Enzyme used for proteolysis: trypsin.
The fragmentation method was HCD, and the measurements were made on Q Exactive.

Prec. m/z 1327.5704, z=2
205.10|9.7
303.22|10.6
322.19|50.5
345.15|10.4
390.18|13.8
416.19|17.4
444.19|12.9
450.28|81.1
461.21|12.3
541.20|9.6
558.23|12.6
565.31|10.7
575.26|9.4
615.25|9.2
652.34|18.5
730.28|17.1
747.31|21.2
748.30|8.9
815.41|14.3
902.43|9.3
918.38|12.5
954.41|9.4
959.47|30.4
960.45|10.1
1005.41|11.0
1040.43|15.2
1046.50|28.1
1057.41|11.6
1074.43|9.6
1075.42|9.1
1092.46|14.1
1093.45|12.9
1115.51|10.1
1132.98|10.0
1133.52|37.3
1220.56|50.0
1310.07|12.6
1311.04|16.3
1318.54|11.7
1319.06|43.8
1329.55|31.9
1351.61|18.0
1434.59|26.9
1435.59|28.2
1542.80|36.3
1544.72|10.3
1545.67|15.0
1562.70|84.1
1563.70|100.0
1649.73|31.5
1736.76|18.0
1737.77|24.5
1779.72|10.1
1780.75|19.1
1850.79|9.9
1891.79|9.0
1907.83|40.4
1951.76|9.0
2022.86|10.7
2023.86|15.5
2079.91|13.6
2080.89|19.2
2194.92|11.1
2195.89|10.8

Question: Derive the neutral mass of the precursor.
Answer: From (m/z − 1.00728) × 2 we get 2653.126 Da.

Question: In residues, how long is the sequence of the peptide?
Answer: Residue count: 26.

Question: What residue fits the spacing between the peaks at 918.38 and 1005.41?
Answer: Between the peaks lies a gap of 87.03, matching serine (S), for which the residue mass is 87.03.

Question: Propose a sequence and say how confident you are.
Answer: FGANANGN(+0.98)GNSSPNMSSSGSYSDFRK (confidence 99%)

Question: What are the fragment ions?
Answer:
b2: 205.10
y2: 303.22
b4: 390.18
b5-NH3: 444.19
y3: 450.28
b5: 461.21
b6-NH3: 558.23
y4: 565.31
b6: 575.26
b7-NH3: 615.25
y5: 652.34
b8-NH3: 730.28
b8: 747.31
y6: 815.41
y7: 902.43
b10: 918.38
y18++: 954.41
y8: 959.47
b11: 1005.41
y20++: 1040.43
y9: 1046.50
b12-H2O: 1074.43
b12-NH3: 1075.42
y10-H2O: 1115.51
y22++: 1132.98
y10: 1133.52
y11: 1220.56
prec-H2O++: 1318.54
prec-NH3++: 1319.06
y12: 1351.61
b15: 1434.59
b15 isotope: 1435.59
y14-NH3: 1545.67
y14: 1562.70
y14 isotope: 1563.70
y15: 1649.73
y16: 1736.76
y16 isotope: 1737.77
y17: 1850.79
y18: 1907.83
y19: 2022.86
y19 isotope: 2023.86

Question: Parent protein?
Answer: PH domain-containing protein DDB_G0275795 (DDB_G0275795, Q1ZXL0), residues 227 to 252.

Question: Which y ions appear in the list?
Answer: y2, y3, y4, y5, y6, y7, y8, y9, y10, y11, y12, y14, y15, y16, y17, y18, y19, y20 and y22.

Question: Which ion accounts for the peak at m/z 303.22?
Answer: The peak at m/z 303.22 belongs to y2, i.e. the last 2 residues (RK), charge 1+.

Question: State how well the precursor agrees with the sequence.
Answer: m/z calculated: 1327.5622. Resulting error: +6.1 ppm.